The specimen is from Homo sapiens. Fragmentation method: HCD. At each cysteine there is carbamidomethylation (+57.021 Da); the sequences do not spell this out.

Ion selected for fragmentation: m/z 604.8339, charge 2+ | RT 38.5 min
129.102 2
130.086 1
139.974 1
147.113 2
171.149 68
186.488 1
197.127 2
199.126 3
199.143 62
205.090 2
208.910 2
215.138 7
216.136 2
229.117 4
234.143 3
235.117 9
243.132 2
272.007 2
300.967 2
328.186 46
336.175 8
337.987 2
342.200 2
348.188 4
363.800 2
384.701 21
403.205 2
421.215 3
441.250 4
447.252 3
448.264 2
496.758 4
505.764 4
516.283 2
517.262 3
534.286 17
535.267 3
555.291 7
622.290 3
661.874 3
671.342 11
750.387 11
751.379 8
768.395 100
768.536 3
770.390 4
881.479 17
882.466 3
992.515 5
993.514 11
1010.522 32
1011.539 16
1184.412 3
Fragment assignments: y1 +K (147.113), y2 +S (234.143), y3 +N (348.188), y4 +V (447.252), y5 +S (534.286), y6 +H (671.342), y6++ (336.175), y7 +P (768.395), y7++ (384.701), y8 +L (881.479), y9 +E (1010.522), y9++ (505.764), b2 +VV (199.143), b3 +E (328.186), y1-H2O (129.102), y1-NH3 (130.086), y2-H2O (216.136), y5-NH3 (517.262), y7-H2O (750.387), y9-H2O (992.515), y9-H2O++ (496.758), a2 (171.149), internal EL-CO (215.138), internal VE (229.117), internal PH (235.117), internal EL (243.132), internal VEL (342.200), internal PHSV (421.215), internal PHSVNS (622.290)
Likeliest peptide: VVELPHSVNSK (secure)
PTMs: none; Chemical formula: C53H89N15O17; Precursor mass error: -2.3 ppm; Species: Homo sapiens; Precursor neutral mass: 1207.653 Da; Residues whose order the peaks leave open: none